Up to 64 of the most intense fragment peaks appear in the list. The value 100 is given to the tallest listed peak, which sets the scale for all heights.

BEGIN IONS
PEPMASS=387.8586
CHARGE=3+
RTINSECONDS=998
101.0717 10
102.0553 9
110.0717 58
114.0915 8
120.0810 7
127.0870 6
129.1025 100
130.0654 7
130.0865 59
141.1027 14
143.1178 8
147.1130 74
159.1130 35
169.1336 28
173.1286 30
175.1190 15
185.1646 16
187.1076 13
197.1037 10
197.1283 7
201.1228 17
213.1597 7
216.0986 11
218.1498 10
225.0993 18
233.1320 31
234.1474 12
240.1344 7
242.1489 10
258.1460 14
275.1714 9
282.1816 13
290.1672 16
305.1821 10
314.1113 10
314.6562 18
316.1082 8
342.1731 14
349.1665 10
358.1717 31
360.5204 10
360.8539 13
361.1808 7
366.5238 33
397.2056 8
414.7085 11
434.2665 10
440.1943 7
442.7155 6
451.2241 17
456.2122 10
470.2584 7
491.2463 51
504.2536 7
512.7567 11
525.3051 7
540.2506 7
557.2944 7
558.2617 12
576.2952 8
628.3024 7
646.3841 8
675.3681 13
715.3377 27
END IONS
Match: M(ox)LSVSHSQEK (prob. 0.99)
Elemental formula: C47H80N14O18S; Source protein: 7-alpha-hydroxycholest-4-en-3-one 12-alpha-hydroxylase (CYP8B1, Q9UNU6); Residues: 239-248; Taxon: Homo sapiens; Measured neutral mass: 1160.554 Da
Matched peaks: immonium Q 101.0717, immonium E 102.0553, immonium H 110.0717, y1-18 129.1025, y1-17 130.0865, y1 147.1130, b2-64 197.1283, a2 233.1320, y2-18 258.1460, y5^2 314.6562, y6-18^2 349.1665, y6^2 358.1717, precursor-64^3 366.5238, y8^2 451.2241, b5-64 470.2584, y4 491.2463, y5 628.3024, y6 715.3377

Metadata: Sample: Homo sapiens. Conditions of this sample: method: Q Exactive, LC-MS/MS. Digestion protease: trypsin. Acquired with HCD fragmentation.